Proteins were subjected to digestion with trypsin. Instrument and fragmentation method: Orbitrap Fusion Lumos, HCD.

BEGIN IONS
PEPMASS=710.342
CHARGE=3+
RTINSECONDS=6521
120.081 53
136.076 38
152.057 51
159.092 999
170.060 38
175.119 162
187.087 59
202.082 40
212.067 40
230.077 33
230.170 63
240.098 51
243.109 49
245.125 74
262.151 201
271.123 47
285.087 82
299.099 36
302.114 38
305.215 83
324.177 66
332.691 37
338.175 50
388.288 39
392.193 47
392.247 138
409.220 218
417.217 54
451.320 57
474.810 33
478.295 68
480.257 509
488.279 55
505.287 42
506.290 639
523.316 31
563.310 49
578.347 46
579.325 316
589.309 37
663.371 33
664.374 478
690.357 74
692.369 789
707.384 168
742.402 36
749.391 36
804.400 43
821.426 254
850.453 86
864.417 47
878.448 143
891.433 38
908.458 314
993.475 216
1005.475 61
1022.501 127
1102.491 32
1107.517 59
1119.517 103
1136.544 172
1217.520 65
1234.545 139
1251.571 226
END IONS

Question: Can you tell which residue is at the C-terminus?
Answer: R, that is, arginine.

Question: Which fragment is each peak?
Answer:
120.081  F immonium
159.092  W immonium
175.119  y1
202.082  int(NS)
230.077  int(DN)
243.109  int(NQ)
245.125  y2-NH3
262.151  y2
302.114  int(WD)
305.215  tag ion
392.193  y3-NH3
392.247  b1
409.220  y3
478.295  a2
480.257  y4
488.279  b2-H2O
506.290  b2
579.325  y5
664.374  a3
690.357  y6-NH3
692.369  b3
707.384  y6
804.400  y7-NH3
821.426  y7
850.453  a4
878.448  b4
891.433  y8-NH3
908.458  y8
993.475  b5
1005.475  y9-NH3
1022.501  y9
1107.517  b6
1119.517  y10-NH3
1136.544  y10
1234.545  y11-NH3
1251.571  y11

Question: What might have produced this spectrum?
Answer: {"[+304.2071]-SNWWDNNSNQVAFSR": 0.99}

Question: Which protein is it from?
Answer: Pancreatic alpha-amylase 2a5 (Amy2a5, P00688), residues 419 to 433 (not unique: other genes encoding it, 2).